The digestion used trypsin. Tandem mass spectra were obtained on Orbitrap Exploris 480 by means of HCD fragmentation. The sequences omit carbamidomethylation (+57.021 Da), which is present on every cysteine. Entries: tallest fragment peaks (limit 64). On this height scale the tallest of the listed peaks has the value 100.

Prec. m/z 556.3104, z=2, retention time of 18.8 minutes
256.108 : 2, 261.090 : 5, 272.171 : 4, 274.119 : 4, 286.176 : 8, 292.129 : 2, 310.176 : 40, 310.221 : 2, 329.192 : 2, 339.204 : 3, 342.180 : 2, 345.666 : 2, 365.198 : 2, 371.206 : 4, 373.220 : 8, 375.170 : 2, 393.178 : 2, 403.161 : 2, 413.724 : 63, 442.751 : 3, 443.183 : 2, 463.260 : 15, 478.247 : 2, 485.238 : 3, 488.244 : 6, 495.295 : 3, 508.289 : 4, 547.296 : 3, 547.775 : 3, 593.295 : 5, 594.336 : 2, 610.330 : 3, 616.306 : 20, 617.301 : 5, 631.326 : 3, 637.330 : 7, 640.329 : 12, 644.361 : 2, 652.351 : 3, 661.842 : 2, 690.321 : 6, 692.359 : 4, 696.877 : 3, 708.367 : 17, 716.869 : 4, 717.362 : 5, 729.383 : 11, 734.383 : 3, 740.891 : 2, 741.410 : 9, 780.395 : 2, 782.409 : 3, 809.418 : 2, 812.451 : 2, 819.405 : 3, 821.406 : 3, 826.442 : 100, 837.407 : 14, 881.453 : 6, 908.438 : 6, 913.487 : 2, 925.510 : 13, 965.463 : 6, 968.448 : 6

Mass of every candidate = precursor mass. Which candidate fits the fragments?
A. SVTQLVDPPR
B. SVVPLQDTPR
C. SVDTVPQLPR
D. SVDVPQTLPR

Answer: B
The b and y ion matches total 3 for A, 11 for B, 3 for C and 3 for D.

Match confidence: 99%
Fragment assignments: y7 = 826.442, y7++ = 413.724, y5 = 616.306, y8++ = 463.260, y8 = 925.510, y6 = 729.383, y3 = 373.220, b3 = 286.176, y4 = 488.244, y2 = 272.171, internal-PLQ = 339.204, y7-NH3 = 809.418, y6++ = 365.198